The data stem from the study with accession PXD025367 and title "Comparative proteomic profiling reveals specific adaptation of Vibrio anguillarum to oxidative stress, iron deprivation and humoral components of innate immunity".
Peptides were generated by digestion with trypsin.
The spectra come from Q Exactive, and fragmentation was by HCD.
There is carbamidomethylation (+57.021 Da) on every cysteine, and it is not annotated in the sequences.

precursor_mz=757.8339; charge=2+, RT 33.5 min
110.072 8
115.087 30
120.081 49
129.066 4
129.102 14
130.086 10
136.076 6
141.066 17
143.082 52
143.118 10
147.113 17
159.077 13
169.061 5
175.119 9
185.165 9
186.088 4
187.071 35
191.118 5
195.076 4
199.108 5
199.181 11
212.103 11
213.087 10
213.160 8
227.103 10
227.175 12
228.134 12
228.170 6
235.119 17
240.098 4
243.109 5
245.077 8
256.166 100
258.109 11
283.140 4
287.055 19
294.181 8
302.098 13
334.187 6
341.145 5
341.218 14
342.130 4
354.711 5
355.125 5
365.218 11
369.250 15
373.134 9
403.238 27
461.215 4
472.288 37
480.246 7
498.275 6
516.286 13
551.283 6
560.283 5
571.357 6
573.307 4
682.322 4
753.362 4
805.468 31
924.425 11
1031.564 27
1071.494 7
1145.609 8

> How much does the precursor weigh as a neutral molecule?
Subtract 1.00728 from the m/z and multiply the result by 2: 1513.653 Da.

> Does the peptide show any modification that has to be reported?
Negative.

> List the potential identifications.
ADEGAFGNAMADAFK
Probability correct: 0.99

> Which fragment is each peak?
120.081 = immonium F, 129.102 = y1-H2O, 130.086 = y1-NH3, 147.113 = y1, 159.077 = a2, 169.061 = b2-H2O, 187.071 = b2, 240.098 = int EGA-H2O, 243.109 = int GNA, 258.109 = int EGA, 294.181 = y2, 302.098 = int DEG, 355.125 = b4-H2O, 365.218 = y3, 373.134 = b4, 480.246 = y4, 551.283 = y5, 682.322 = y6, 753.362 = y7, 924.425 = y9, 1071.494 = y10

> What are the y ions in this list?
y1, y2, y3, y4, y5, y6, y7, y9 and y10.

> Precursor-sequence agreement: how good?
Against the calculated m/z of 757.8326, the error is +1.7 ppm.

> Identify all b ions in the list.
b2 and b4.